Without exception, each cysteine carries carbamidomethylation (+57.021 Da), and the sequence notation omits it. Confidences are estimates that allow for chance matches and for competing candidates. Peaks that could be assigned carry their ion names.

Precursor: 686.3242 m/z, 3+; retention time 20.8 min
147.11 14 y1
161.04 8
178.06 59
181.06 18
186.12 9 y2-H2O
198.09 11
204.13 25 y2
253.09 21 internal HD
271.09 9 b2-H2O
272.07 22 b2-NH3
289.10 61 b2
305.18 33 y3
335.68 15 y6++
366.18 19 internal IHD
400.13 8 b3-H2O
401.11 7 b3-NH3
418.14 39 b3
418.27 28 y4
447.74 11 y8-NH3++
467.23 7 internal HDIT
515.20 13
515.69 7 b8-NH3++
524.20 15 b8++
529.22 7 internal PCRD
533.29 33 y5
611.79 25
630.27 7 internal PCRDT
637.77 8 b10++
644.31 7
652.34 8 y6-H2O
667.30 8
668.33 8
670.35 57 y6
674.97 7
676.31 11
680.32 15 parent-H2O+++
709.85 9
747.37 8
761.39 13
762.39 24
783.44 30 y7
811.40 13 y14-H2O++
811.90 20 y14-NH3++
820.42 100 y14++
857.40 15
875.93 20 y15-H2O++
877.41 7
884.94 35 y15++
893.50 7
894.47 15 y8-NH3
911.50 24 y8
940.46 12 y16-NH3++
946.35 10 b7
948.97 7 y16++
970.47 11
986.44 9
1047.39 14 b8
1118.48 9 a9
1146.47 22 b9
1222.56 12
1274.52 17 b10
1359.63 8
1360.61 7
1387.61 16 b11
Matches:
#1 CQEPCRDTVQIHDITGK, 99%
Chemical formula: C83H137N27O30S2
Mass error: +2.0 ppm
Bond coverage: 13 of 16
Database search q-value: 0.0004
Source protein: Fibrinogen gamma chain (FGG, A0A452RFM3)
Position in protein: 161-177
Observed mass: 2055.951 Da
Order taken from the database: P4-D7

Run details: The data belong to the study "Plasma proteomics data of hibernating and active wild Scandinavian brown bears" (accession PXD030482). This sample is of Ursus arctos arctos origin. Recorded for this sample: material: blood plasma (EDTA); extract: 50K MWCO filter permeate. The sample was digested using trypsin. The spectra come from Q Exactive HF, and fragmentation was by HCD.